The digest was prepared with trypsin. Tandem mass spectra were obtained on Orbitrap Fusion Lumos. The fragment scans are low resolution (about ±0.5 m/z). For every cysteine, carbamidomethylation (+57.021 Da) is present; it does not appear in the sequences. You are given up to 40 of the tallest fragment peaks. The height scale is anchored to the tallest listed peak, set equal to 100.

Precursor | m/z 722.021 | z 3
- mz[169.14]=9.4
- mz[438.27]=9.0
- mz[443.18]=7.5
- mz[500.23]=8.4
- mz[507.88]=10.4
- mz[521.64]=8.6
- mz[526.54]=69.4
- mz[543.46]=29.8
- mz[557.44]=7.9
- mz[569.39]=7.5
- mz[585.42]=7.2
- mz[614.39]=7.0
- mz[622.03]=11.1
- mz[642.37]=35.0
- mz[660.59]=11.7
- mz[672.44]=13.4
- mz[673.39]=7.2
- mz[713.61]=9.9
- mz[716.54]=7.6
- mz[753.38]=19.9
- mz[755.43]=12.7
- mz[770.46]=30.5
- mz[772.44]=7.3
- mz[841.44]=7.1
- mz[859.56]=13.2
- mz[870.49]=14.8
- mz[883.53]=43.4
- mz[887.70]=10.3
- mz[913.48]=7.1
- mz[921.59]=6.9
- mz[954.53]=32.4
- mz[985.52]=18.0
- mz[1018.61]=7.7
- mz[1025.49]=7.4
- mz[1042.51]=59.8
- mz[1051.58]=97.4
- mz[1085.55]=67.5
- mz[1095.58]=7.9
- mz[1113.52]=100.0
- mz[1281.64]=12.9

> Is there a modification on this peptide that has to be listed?
No, none to report.

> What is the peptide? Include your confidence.
  IRSWPDDDGAPALQGFAGYK | 99%

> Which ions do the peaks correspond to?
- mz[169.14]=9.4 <?>
- mz[438.27]=9.0 <y(4)>
- mz[443.18]=7.5 <?>
- mz[500.23]=8.4 <?>
- mz[507.88]=10.4 <?>
- mz[521.64]=8.6 <b(9)^2+>
- mz[526.54]=69.4 <y(10)^2+>
- mz[543.46]=29.8 <b(4)>
- mz[557.44]=7.9 <b(10)^2+>
- mz[569.39]=7.5 <?>
- mz[585.42]=7.2 <y(5)>
- mz[614.39]=7.0 <?>
- mz[622.03]=11.1 <?>
- mz[642.37]=35.0 <y(6)>
- mz[660.59]=11.7 <?>
- mz[672.44]=13.4 <?>
- mz[673.39]=7.2 <?>
- mz[713.61]=9.9 <?>
- mz[716.54]=7.6 <?>
- mz[753.38]=19.9 <?>
- mz[755.43]=12.7 <b(6)>
- mz[770.46]=30.5 <y(7)>
- mz[772.44]=7.3 <?>
- mz[841.44]=7.1 <?>
- mz[859.56]=13.2 <?>
- mz[870.49]=14.8 <b(7)>
- mz[883.53]=43.4 <y(8)>
- mz[887.70]=10.3 <?>
- mz[913.48]=7.1 <?>
- mz[921.59]=6.9 <?>
- mz[954.53]=32.4 <y(9)>
- mz[985.52]=18.0 <b(8)>
- mz[1018.61]=7.7 <?>
- mz[1025.49]=7.4 <b(9)-17>
- mz[1042.51]=59.8 <b(9)>
- mz[1051.58]=97.4 <y(10)>
- mz[1085.55]=67.5 <?>
- mz[1095.58]=7.9 <b(10)-18>
- mz[1113.52]=100.0 <b(10)>
- mz[1281.64]=12.9 <b(12)>

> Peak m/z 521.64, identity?
That's b(9)^2+ at m/z 521.64, in other words the first 9 residues (IRSWPDDDG), charge 2+.

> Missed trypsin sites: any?
1 missed: after R2.